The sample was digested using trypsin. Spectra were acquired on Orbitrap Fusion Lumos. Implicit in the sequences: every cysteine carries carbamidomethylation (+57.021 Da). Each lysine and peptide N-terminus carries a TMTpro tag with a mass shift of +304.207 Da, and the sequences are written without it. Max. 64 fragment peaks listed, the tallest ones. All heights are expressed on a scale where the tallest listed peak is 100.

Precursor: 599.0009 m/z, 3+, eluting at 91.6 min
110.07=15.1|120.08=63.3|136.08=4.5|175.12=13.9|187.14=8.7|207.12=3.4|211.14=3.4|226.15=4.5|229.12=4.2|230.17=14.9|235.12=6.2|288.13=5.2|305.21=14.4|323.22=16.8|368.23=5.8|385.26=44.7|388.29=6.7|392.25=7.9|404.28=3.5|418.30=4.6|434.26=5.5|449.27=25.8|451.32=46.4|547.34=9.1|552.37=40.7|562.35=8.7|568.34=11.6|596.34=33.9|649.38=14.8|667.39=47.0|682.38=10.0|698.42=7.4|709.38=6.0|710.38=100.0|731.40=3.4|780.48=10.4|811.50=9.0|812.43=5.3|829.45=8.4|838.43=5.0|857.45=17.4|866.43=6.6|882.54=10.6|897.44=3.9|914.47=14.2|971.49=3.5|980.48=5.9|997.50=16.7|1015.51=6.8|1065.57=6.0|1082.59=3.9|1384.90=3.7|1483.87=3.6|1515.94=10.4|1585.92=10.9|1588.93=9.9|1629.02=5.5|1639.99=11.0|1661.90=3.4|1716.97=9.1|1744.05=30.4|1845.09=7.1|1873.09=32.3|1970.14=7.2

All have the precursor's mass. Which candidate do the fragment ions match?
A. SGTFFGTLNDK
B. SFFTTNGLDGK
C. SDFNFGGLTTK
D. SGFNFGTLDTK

D - SGFNFGTLDTK.

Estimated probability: 99%
Labelled peaks:
* 120.08 = immonium F
* 229.12 = internal-LD
* 305.21 = intact tag
* 392.25 = b1
* 449.27 = b2
* 451.32 = y1
* 552.37 = y2
* 568.34 = a3
* 596.34 = b3
* 649.38 = y3-H2O
* 667.39 = y3
* 682.38 = a4
* 710.38 = b4
* 780.48 = y4
* 829.45 = a5
* 857.45 = b5
* 897.44 = b6-NH3
* 914.47 = b6
* 997.50 = b7-H2O
* 1015.51 = b7